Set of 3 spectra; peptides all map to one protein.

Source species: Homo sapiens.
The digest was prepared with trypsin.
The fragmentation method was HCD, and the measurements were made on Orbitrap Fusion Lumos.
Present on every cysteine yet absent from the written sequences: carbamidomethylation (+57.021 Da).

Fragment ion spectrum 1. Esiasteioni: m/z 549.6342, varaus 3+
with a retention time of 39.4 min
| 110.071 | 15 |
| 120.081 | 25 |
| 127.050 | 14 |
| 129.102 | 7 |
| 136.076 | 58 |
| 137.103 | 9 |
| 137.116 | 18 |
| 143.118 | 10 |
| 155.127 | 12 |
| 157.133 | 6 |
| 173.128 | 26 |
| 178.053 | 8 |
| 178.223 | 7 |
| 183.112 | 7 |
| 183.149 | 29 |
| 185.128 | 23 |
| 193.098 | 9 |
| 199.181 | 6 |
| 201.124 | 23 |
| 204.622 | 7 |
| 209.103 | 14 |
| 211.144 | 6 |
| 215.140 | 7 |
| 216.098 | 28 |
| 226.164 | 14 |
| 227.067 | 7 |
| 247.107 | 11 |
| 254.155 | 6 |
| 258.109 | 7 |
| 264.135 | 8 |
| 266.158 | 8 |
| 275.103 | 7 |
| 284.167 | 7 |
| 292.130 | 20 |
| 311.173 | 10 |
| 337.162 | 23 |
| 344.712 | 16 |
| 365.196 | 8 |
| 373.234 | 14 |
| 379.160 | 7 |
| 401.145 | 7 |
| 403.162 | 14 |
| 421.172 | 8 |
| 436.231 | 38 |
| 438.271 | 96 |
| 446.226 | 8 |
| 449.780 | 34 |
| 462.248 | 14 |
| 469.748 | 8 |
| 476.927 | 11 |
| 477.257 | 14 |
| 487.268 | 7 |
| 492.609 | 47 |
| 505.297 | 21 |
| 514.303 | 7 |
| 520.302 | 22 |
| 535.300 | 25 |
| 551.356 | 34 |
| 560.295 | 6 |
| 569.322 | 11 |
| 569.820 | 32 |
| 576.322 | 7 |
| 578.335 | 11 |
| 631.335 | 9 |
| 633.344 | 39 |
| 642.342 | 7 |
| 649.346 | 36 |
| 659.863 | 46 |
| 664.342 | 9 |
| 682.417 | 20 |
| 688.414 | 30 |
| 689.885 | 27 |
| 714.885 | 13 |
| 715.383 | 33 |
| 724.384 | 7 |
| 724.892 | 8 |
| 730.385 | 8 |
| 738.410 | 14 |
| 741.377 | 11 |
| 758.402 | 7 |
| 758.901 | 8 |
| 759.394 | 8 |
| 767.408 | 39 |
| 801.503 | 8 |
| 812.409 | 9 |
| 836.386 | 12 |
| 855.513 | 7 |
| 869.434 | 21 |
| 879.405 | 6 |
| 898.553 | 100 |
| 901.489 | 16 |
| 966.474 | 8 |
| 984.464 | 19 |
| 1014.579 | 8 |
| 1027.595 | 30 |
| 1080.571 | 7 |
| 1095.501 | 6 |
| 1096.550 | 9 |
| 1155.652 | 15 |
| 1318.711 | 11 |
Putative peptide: LSQYQEPLHLPGVR(+10)
Assignment confidence: high
Explained peaks: 185.128 y1, 438.271 y4, 551.356 y5, 688.414 y6, 344.712 y6++, 801.503 y7, 898.553 y8, 449.780 y8++, 1027.595 y9, 514.303 y9++, 1155.652 y10, 578.335 y10++, 1318.711 y11, 659.863 y11++, 767.408 y13++, 201.124 b2, 1096.550 b9, 505.297 y9-H2O++, 569.322 y10-H2O++, 569.820 y10-NH3++, 714.885 y12-H2O++, 715.383 y12-NH3++, 758.402 y13-H2O++, 758.901 y13-NH3++, 183.112 b2-H2O, 311.173 b3-H2O, 173.128 a2, 183.149 PL-CO internal, 211.144 PL internal, 216.098 SQ internal, 258.109 QE internal, 264.135 QY-CO internal, 292.130 QY internal, 379.160 SQY internal, 403.162 YQE-H2O internal, 421.172 YQE internal, 110.071 imm(H), 136.076 imm(Y)

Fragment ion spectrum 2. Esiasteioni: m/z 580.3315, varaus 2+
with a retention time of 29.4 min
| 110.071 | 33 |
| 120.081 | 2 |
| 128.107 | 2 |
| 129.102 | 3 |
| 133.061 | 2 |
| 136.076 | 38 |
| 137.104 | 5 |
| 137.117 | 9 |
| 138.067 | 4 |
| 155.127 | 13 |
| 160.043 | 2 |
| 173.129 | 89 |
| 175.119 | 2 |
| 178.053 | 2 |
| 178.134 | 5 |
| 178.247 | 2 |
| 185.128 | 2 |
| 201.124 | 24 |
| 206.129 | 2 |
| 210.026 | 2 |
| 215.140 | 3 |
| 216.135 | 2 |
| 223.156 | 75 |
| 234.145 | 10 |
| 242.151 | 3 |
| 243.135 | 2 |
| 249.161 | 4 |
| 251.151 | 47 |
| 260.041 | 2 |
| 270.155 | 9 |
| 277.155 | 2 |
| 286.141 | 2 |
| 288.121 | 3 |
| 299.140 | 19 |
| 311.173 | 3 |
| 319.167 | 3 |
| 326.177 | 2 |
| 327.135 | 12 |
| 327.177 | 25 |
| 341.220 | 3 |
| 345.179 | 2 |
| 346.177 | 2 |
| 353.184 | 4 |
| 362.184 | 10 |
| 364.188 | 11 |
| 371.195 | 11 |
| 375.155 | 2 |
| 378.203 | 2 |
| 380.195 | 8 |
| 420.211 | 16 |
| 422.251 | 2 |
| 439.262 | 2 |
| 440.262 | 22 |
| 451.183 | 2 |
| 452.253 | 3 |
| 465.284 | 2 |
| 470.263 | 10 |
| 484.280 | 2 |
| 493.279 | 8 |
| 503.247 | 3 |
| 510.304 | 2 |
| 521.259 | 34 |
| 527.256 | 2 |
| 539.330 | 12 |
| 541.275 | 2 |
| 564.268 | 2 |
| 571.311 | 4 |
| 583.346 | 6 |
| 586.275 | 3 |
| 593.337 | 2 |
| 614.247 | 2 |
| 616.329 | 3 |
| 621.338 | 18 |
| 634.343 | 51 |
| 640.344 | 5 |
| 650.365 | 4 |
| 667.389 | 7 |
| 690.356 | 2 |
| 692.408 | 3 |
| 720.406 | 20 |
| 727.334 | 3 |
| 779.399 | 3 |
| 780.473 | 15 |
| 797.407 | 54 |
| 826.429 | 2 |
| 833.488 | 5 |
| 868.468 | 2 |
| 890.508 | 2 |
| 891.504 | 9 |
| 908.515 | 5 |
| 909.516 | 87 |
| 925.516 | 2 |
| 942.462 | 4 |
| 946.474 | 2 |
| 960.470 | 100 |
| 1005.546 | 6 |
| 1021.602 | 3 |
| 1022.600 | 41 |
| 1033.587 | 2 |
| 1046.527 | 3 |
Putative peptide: HIEIQVLGDK(+8)
Assignment confidence: high
Explained peaks: 155.127 y1, 270.155 y2, 327.177 y3, 440.262 y4, 539.330 y5, 667.389 y6, 780.473 y7, 909.516 y8, 1022.600 y9, 251.151 b2, 380.195 b3, 493.279 b4, 621.338 b5, 311.173 b5++, 720.406 b6, 833.488 b7, 890.508 b8, 1005.546 b9, 137.117 y1-H2O, 422.251 y4-H2O, 650.365 y6-NH3, 891.504 y8-H2O, 362.184 b3-H2O, 223.156 a2, 465.284 a4, 692.408 a6, 215.140 IE-CO internal, 242.151 IQ internal, 243.135 IE internal, 286.141 LGD internal, 341.220 IQV internal, 353.184 EIQ-H2O internal, 371.195 EIQ internal, 470.263 EIQV internal, 484.280 IEIQ internal, 110.071 imm(H)

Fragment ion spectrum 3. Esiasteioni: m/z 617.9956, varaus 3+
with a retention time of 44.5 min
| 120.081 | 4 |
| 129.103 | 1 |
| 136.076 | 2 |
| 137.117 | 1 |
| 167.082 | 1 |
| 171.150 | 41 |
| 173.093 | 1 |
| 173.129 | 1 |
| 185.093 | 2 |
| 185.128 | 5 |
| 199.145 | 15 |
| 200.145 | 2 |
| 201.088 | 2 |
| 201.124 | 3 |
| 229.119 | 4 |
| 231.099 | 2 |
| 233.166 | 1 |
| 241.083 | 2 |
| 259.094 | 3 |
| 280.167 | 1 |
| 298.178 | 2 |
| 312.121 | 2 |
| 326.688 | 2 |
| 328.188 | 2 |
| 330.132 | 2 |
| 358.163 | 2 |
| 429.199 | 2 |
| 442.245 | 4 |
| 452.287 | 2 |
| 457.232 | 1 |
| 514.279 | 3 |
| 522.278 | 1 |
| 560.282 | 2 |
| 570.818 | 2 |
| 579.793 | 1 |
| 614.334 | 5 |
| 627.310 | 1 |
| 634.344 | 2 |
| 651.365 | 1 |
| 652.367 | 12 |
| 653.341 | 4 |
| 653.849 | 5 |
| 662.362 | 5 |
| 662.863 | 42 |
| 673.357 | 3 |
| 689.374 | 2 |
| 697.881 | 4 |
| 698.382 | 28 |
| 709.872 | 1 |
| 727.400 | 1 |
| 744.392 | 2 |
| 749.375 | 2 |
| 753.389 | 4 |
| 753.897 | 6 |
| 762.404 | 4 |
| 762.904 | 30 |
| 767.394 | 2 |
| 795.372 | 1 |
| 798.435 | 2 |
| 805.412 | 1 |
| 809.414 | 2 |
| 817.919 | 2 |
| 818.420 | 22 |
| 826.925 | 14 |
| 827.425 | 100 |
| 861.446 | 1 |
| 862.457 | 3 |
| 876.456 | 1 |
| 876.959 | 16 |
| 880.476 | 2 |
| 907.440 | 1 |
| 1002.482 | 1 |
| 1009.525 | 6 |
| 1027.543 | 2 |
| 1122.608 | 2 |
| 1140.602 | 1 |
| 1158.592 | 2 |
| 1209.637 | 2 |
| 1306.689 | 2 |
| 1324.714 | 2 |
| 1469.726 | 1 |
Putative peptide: VVEEAPSIFLDAETR(+10)R(+10)
Assignment confidence: high
Explained peaks: 185.128 y1, 452.287 y3, 652.367 y5, 326.688 y5++, 767.394 y6, 880.476 y7, 1027.543 y8, 514.279 y8++, 570.818 y9++, 614.334 y10++, 1324.714 y11, 662.863 y11++, 698.382 y12++, 762.904 y13++, 827.425 y14++, 876.959 y15++, 199.145 b2, 328.188 b3, 457.232 b4, 689.374 y12-H2O++, 753.897 y13-H2O++, 818.420 y14-H2O++, 171.150 a2, 167.082 PS-H2O internal, 173.093 EA-CO internal, 173.129 SI-CO internal, 185.093 PS internal, 201.088 EA internal, 201.124 SI internal, 229.119 VE internal, 231.099 ET internal, 241.083 EE-H2O internal, 259.094 EE internal, 280.167 PSI-H2O internal, 298.178 PSI internal, 312.121 EEA-H2O internal, 330.132 EEA internal, 358.163 VEE internal, 429.199 VEEA internal, 673.357 PSIFLD internal, 120.081 imm(F)

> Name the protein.
Propionyl-CoA carboxylase alpha chain, mitochondrial (PCCA, P05165).

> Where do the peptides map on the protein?
HIEIQVLGDK (269-278), VVEEAPSIFLDAETRR (299-314), LSQYQEPLHLPGVR (417-430).

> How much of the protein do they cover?
40 of its 728 residues (5%).